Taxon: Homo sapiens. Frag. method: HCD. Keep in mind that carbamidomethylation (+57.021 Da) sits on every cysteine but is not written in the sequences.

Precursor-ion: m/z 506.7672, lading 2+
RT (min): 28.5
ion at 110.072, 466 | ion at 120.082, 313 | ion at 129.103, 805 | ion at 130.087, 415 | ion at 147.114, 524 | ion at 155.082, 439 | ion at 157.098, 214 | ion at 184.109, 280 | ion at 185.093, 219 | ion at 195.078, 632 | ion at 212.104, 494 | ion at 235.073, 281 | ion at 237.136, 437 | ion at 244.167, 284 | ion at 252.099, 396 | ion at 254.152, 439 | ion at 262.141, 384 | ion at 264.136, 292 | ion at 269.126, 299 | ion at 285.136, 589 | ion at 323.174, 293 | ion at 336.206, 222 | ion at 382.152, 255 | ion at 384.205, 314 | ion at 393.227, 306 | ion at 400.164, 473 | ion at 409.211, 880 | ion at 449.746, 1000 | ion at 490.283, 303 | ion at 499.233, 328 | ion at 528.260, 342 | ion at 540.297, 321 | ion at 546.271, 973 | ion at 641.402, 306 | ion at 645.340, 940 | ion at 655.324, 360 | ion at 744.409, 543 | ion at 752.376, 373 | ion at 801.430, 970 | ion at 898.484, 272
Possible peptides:
- NPGVVHFDK, probability 0.99
Modifications: none
Theoretical neutral mass: 1011.5138 Da
Mass error: +6.0 ppm
Intensity explained: 85%
Bond coverage: 8 of 8
Species: Homo sapiens
Observed mass: 1011.520 Da
Order taken from the database: none
Marked peaks: 110.072 -> Imm-H, 120.082 -> Imm-F, 129.103 -> y1-H2O, 130.087 -> y1-NH3, 147.114 -> y1, 155.082 -> int. PG, 157.098 -> int. GV, 184.109 -> a2, 195.078 -> b2-NH3, 212.104 -> b2, 237.136 -> int. VH, 252.099 -> b3-NH3, 254.152 -> int. PGV, 262.141 -> y2, 269.126 -> b3, 285.136 -> int. HF, 323.174 -> y5 2+, 336.206 -> int. VVH, 384.205 -> int. VHF, 393.227 -> int. GVVH, 400.164 -> int. HFD, 409.211 -> y3, 449.746 -> y8 2+, 490.283 -> int. PGVVH, 499.233 -> int. VHFD, 528.260 -> y4-H2O, 546.271 -> y4, 645.340 -> y5, 744.409 -> y6, 801.430 -> y7, 898.484 -> y8